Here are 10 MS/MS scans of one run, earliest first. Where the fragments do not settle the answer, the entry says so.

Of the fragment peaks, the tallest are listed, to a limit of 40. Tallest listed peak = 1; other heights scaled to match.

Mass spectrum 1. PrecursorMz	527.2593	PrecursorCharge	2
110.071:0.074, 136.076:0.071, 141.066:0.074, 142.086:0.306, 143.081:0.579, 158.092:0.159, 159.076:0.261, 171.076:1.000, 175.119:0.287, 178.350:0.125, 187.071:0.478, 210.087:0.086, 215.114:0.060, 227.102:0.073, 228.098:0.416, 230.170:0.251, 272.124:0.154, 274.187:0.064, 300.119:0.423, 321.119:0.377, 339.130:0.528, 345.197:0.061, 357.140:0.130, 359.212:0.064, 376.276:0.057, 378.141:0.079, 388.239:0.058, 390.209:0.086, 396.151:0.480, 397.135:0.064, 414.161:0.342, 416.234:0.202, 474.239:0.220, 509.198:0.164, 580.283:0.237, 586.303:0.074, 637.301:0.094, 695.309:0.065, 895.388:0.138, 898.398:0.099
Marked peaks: 136.076 [immonium Y], 158.092 [y1-17], 175.119 [y1], 215.114 [y2-17], 230.170 [tag ion], 359.212 [b1], 474.239 [b2], 580.283 [y5], 637.301 [b3], 695.309 [y6]
Shortlist:
  [TMT6plex]-EDYQGGR (0.65)

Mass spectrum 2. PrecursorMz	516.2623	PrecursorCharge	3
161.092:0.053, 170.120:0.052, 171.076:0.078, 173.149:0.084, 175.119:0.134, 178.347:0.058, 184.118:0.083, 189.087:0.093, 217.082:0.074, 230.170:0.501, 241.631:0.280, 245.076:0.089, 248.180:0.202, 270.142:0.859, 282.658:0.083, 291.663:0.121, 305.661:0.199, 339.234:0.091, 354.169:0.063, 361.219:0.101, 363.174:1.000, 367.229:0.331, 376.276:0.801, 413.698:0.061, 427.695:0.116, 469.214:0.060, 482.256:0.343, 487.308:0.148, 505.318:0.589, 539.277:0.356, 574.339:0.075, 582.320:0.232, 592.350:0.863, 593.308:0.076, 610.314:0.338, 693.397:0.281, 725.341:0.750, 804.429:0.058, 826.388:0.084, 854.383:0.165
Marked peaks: 161.092 [internal TS-28], 171.076 [internal TS-18], 184.118 [b1^2], 189.087 [internal TS], 217.082 [internal SE], 230.170 [tag ion], 241.631 [b2^2], 245.076 [internal DE], 270.142 [b3^2], 305.661 [b4^2], 339.234 [a1], 354.169 [b5-18^2], 363.174 [b5^2], 367.229 [b1], 376.276 [y1], 427.695 [b6^2], 469.214 [b7-18^2], 482.256 [b2], 487.308 [y2-18], 505.318 [y2], 539.277 [b3], 574.339 [y3-18], 582.320 [a4], 592.350 [y3], 610.314 [b4], 693.397 [y4], 725.341 [b5], 804.429 [y5-18], 826.388 [a6], 854.383 [b6]
Shortlist:
  [TMT6plex]-HDGADETSEK[TMT6plex] (0.99)

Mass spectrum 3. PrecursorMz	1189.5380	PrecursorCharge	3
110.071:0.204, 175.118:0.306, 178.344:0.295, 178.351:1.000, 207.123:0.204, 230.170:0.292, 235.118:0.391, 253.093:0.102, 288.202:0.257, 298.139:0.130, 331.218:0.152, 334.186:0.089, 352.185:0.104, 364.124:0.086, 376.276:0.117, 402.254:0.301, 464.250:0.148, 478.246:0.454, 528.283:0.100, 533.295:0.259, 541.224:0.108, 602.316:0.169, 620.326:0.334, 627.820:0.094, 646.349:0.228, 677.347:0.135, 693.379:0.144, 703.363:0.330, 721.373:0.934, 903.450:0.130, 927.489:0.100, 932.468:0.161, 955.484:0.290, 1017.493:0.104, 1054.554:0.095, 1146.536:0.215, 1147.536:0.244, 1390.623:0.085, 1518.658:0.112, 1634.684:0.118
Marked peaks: 110.071 [immonium H], 175.118 [y1], 207.123 [internal PH-28], 230.170 [tag ion], 235.118 [internal PH], 253.093 [internal HD], 288.202 [y2], 298.139 [internal AEP], 331.218 [b1], 334.186 [internal PHV], 402.254 [b2], 478.246 [b7^2], 533.295 [b3], 541.224 [internal PAENE], 602.316 [b4-18], 620.326 [b4], 627.820 [b10^2], 646.349 [y6], 693.379 [a5], 703.363 [b5-18], 721.373 [b5], 903.450 [y9], 927.489 [a7], 955.484 [b7], 1017.493 [y10], 1054.554 [b8], 1146.536 [y11], 1147.536 [y11 M+1], 1518.658 [y14]
Shortlist:
  [TMT6plex]-TAMSTPHVAEPAENEHDEQDENGAEASAELR with an M+2 precursor (0.95)

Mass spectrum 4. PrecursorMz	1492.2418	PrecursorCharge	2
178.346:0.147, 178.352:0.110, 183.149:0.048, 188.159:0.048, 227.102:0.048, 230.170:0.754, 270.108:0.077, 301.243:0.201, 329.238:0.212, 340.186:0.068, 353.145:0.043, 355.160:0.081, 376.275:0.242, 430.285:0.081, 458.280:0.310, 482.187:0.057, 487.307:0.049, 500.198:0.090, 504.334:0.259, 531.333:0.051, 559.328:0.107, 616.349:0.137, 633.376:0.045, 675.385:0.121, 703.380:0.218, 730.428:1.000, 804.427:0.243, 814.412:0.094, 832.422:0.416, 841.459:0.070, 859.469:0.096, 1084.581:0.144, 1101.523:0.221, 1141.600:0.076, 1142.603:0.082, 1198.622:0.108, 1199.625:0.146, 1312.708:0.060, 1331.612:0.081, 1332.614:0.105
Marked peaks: 227.102 [internal EP], 230.170 [tag ion], 270.108 [internal PGD], 301.243 [a1], 329.238 [b1], 340.186 [internal EPL], 355.160 [internal PEQ], 376.275 [y1], 430.285 [a2], 458.280 [b2], 487.307 [y2-17], 500.198 [internal PGDTE], 504.334 [y2], 531.333 [a3], 559.328 [b3], 616.349 [b4], 633.376 [y3], 675.385 [a5], 703.380 [b5], 730.428 [y4], 804.427 [a6], 814.412 [b6-18], 832.422 [b6], 841.459 [y5-18], 859.469 [y5], 1084.581 [y8], 1101.523 [b9], 1141.600 [y9], 1142.603 [y9 M+1], 1198.622 [y10], 1199.625 [y10 M+1], 1331.612 [b11], 1332.614 [b11 M+1]
Shortlist:
  [TMT6plex]-VETGSEPGDTEPLELGGPGAEPEQK[TMT6plex] with an M+2 precursor (0.90)

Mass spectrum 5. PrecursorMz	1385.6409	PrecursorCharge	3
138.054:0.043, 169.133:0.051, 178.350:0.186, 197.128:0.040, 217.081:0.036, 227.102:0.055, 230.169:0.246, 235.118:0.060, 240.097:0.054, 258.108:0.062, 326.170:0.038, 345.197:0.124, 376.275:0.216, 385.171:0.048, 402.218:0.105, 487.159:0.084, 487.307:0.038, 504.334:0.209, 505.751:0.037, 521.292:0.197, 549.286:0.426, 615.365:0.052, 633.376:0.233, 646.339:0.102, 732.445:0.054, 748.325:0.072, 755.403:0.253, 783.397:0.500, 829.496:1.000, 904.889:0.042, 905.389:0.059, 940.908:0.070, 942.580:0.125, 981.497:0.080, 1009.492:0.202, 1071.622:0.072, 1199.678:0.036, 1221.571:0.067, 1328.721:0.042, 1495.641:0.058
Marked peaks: 169.133 [internal PV-28], 197.128 [internal PV], 217.081 [internal SE], 227.102 [internal PE], 230.169 [tag ion], 235.118 [internal PH], 240.097 [internal EQ-18], 258.108 [internal EQ], 326.170 [internal PVE], 345.197 [b1], 376.275 [y1], 385.171 [internal PSEA], 402.218 [b2], 487.159 [internal PDC[Carbamidomethyl]N], 487.307 [y2-17], 504.334 [y2], 521.292 [a3], 549.286 [b3], 615.365 [y3-18], 633.376 [y3], 646.339 [b4], 732.445 [y4], 748.325 [b11^2], 755.403 [a5], 783.397 [b5], 829.496 [y5], 904.889 [b14^2], 905.389 [b14^2 M+1], 942.580 [y6], 981.497 [a7], 1009.492 [b7], 1071.622 [y7], 1199.678 [y8], 1221.571 [b9], 1328.721 [y9], 1495.641 [b11]
Shortlist:
  [TMT6plex]-N[Deamidated]GFPHPEPDC[Carbamidomethyl]NPSEAASEESNSEIEQEIPVEQK[TMT6plex] with an M+1 precursor (0.90)

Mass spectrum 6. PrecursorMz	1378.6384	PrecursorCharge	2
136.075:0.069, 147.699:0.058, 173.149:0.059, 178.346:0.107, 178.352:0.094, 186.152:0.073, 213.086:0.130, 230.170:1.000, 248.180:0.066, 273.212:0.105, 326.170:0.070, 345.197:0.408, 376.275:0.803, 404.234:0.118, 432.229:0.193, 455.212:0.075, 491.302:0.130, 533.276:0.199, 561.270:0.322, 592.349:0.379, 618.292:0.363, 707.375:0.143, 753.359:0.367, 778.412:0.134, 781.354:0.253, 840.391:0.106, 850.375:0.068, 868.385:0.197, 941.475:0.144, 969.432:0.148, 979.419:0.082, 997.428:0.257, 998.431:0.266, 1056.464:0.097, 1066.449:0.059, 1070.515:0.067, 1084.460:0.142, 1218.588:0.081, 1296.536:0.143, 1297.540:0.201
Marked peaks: 136.075 [immonium Y], 213.086 [internal PD], 230.170 [tag ion], 326.170 [internal PDL], 345.197 [b1], 376.275 [y1], 404.234 [a2], 432.229 [b2], 455.212 [internal PDLE], 491.302 [y2], 533.276 [a3], 561.270 [b3], 592.349 [y3], 618.292 [b4], 707.375 [y4], 753.359 [a5], 778.412 [y5], 781.354 [b5], 840.391 [a6], 850.375 [b6-18], 868.385 [b6], 941.475 [y6], 969.432 [a7], 979.419 [b7-18], 997.428 [b7], 998.431 [b7 M+1], 1056.464 [a8], 1066.449 [b8-18], 1070.515 [y7], 1084.460 [b8], 1296.536 [b10], 1297.540 [b10 M+1]
Shortlist:
  [TMT6plex]-DSEGYSESPDLEFEYADTDK[TMT6plex] with an M+1 precursor (0.90)

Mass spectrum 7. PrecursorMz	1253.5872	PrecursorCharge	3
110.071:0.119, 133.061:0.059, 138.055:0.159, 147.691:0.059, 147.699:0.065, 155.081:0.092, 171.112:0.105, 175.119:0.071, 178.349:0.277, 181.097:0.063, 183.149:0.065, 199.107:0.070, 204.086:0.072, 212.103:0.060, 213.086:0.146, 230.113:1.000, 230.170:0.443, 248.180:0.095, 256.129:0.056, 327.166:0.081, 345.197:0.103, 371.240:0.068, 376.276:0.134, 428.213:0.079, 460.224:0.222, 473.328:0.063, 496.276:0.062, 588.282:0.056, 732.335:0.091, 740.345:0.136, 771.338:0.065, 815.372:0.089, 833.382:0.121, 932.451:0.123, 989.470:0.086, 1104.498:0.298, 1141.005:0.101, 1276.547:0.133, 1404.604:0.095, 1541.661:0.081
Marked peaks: 110.071 [immonium H], 133.061 [y1], 155.081 [internal GP], 171.112 [internal LG], 181.097 [internal PT-18], 199.107 [internal PT], 212.103 [y2-18], 213.086 [y2-17], 230.113 [y2], 230.170 [tag ion], 327.166 [internal GAPT], 345.197 [b1], 428.213 [y4], 460.224 [b2], 496.276 [internal PLGLD], 588.282 [b3], 732.335 [b5], 771.338 [b13^2], 815.372 [b6-18], 833.382 [b6], 932.451 [b7], 989.470 [b8], 1104.498 [b9], 1141.005 [b20^2], 1276.547 [b11], 1404.604 [b12], 1541.661 [b13]
Shortlist:
  [TMT6plex]-DDQGSTVGN[Deamidated]GDQHPLGLDEDLLGPGVAEGEGAPTPN (0.90)

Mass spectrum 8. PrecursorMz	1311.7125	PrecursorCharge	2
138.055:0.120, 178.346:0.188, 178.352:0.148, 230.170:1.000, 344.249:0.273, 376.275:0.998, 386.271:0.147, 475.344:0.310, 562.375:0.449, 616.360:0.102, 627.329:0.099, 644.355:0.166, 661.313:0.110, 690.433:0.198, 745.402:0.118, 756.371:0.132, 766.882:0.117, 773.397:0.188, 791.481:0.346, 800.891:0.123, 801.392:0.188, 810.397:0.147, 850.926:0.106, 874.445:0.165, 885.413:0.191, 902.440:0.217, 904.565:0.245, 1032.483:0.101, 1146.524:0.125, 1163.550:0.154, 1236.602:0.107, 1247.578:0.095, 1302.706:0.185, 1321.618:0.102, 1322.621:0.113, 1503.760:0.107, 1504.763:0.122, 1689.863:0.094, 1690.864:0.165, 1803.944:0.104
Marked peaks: 230.170 [tag ion], 376.275 [y1], 386.271 [b1], 475.344 [y2], 562.375 [y3], 616.360 [a3], 627.329 [b3-17], 644.355 [b3], 661.313 [b9^2], 690.433 [y4], 745.402 [a4], 756.371 [b4-17], 773.397 [b4], 791.481 [y5], 800.891 [b12-18^2], 801.392 [b12-18^2 M+1], 850.926 [b13-17^2], 874.445 [a5], 885.413 [b5-17], 902.440 [b5], 904.565 [y6], 1032.483 [b6-17], 1146.524 [b7-17], 1163.550 [b7], 1247.578 [b8-17], 1302.706 [p-17^2], 1321.618 [b9], 1322.621 [b9 M+1]
Shortlist:
  [TMT6plex]-REEEEFNTGPLSVLTQSVK[TMT6plex] with an M+1 precursor (0.99)

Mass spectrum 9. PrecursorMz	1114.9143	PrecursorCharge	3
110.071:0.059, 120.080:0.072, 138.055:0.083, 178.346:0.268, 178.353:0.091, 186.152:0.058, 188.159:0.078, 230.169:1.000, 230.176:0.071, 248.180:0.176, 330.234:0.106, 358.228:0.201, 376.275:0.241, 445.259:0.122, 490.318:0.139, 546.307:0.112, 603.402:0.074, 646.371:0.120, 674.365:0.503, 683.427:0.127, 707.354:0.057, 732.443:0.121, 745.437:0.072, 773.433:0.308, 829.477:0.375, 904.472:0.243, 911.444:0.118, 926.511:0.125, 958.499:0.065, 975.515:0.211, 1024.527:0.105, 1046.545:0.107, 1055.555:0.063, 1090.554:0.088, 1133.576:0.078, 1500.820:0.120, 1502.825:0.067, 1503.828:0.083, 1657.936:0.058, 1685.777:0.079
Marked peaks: 120.080 [immonium F], 230.169 [tag ion], 330.234 [a1], 358.228 [b1], 376.275 [y1], 445.259 [b2], 490.318 [y2], 546.307 [b3], 603.402 [y3], 646.371 [a4], 674.365 [b4], 683.427 [internal DPLK[TMT6plex]], 732.443 [y4], 745.437 [a5], 773.433 [b5], 829.477 [y10^2], 904.472 [b6], 926.511 [internal PLK[TMT6plex]N[Deamidated]QD], 975.515 [b7], 1046.545 [b8], 1090.554 [y7], 1133.576 [b9], 1657.936 [y10]
Shortlist:
  [TMT6plex]-QSTQVMAASMSAFDPLK[TMT6plex]N[Deamidated]QDEINK[TMT6plex] with an M+1 precursor (0.65)
  [TMT6plex]-QSTQVMAASMSAFDPLK[TMT6plex]NQ[Deamidated]DEINK[TMT6plex] with an M+1 precursor (0.25)

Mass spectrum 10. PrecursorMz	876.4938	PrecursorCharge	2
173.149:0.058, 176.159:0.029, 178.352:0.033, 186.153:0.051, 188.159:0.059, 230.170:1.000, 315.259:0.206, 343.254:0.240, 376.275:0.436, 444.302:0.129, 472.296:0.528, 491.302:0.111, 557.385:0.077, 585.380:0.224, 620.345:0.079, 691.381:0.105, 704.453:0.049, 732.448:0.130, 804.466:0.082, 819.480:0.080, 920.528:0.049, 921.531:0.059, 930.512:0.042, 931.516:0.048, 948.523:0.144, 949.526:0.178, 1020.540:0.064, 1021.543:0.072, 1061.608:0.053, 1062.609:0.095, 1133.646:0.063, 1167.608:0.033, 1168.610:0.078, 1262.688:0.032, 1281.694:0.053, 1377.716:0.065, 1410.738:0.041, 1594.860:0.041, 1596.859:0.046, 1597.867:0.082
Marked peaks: 230.170 [tag ion], 315.259 [a1], 343.254 [b1], 376.275 [y1], 444.302 [a2], 472.296 [b2], 491.302 [y2], 557.385 [a3], 585.380 [b3], 620.345 [y3], 691.381 [y4], 704.453 [a4], 732.448 [b4], 804.466 [y5], 819.480 [b5], 920.528 [a6], 930.512 [b6-18], 931.516 [b6-18 M+1], 948.523 [b6], 1020.540 [y7], 1021.543 [y7 M+1], 1061.608 [b7], 1167.608 [y8], 1262.688 [y9-18]
Shortlist:
  [TMT6plex]-LELFSELAEDK[TMT6plex] (0.99)

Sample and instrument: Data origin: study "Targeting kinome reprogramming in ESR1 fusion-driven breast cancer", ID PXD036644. The study's record names Homo sapiens and Mus musculus. Experimental condition: material: patient-derived xenograft tumor; clinical group: ER-positive breast cancer; fraction: 04. Cleavage enzyme: trypsin. The measurements used LTQ Orbitrap as the mass spectrometer and HCD for fragmentation.